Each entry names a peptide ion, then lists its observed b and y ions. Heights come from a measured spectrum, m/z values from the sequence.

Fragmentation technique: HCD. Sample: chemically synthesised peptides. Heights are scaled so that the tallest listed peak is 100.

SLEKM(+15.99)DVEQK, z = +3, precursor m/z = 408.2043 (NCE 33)
147.113	100	y1
201.123	70	b2
275.171	68	y2
330.166	6	b3
404.214	46	y3
447.223	37	y7²⁺
458.261	5	b4
503.282	41	y4
511.745	29	y8²⁺
568.287	9	y9²⁺
605.296	7	b5
618.309	63	y5
720.323	21	b6
765.345	59	y6
893.440	7	y7

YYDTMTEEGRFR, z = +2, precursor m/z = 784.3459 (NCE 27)
175.119	11	y1
322.187	5	y2
327.134	6	b2
442.161	5	b3
535.310	14	y4
543.209	6	b4
563.769	100	y9²⁺
664.353	11	y5
702.814	5	y11²⁺
793.395	2	y6
894.443	5	y7
1033.382	2	b8
1246.505	2	b10
1393.573	4	b11

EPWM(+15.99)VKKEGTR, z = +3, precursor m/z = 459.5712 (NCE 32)
175.119	21	y1
276.167	6	y2
295.666	29	y5²⁺
333.188	66	y3
359.714	66	y6²⁺
409.248	49	y7²⁺
462.231	100	y4
482.766	96	y8²⁺
575.805	87	y9²⁺
590.326	76	y5
624.332	7	y10²⁺
718.421	27	y6
817.489	16	y7
964.524	1	y8

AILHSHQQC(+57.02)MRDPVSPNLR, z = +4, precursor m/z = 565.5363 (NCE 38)
175.119	59	y1
185.128	31	b2
250.153	19	y4²⁺
288.203	11	y2
402.246	12	y3
435.271	4	b4
493.231	4	b12³⁺
499.299	59	y4
579.947	9	y14³⁺
586.331	53	y5
592.814	10	y10²⁺
608.958	4	y15³⁺
654.644	24	y16³⁺
672.829	22	y11²⁺
685.399	7	y6
736.858	25	y12²⁺
739.343	4	b12²⁺
782.452	100	y7
800.888	37	y13²⁺
837.404	3	b14²⁺
869.417	46	y14²⁺
897.479	8	y8
912.933	68	y15²⁺

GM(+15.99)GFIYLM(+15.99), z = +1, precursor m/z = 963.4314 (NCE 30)
166.053	100	y1
205.064	35	b2
262.086	36	b3
279.137	99	y2
409.154	51	b4
442.201	67	y3
522.238	42	b5
555.285	16	y4
685.301	31	b6
798.385	13	b7

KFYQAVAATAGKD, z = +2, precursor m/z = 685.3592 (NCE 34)
262.140	82	y2
276.171	41	b2
319.161	100	y3
390.198	65	y4
404.721	6	b7²⁺
439.234	24	b3
491.246	65	y5
562.283	47	y6
567.293	12	b4
621.312	18	y12²⁺
633.320	76	y7
638.330	29	b5
732.389	35	y8
737.398	41	b6
803.426	53	y9
808.435	29	b7
879.472	29	b8
931.484	29	y10
980.520	18	b9
1051.557	12	b10
1094.548	47	y11
1108.579	12	b11
1241.616	24	y12

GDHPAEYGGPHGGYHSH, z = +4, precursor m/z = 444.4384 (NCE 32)
156.077	100	y1
190.587	3	y3²⁺
243.109	46	y2
265.449	4	y7³⁺
297.800	6	y8³⁺
304.127	5	b6²⁺
310.115	78	b3
316.807	8	y9³⁺
329.141	7	y6²⁺
335.814	10	y10³⁺
380.168	8	y3
397.670	27	y7²⁺
407.167	12	b4
446.196	14	y8²⁺
474.707	20	y9²⁺
478.204	65	b5
489.213	8	y14³⁺
503.218	98	y10²⁺
543.231	3	y4
584.750	34	y11²⁺
600.253	7	y5
607.247	69	b6
649.271	8	y12²⁺
657.274	45	y6
684.789	10	y13²⁺
794.333	13	y7

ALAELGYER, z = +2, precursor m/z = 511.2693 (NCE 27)
175.119	4	y1
185.128	69	b2
256.166	22	b3
304.162	4	y2
319.169	4	y5²⁺
385.208	19	b4
419.209	5	y7²⁺
467.225	8	y3
475.751	4	y8²⁺
498.292	4	b5
524.246	70	y4
637.330	54	y5
766.373	36	y6
837.410	100	y7
950.494	1	y8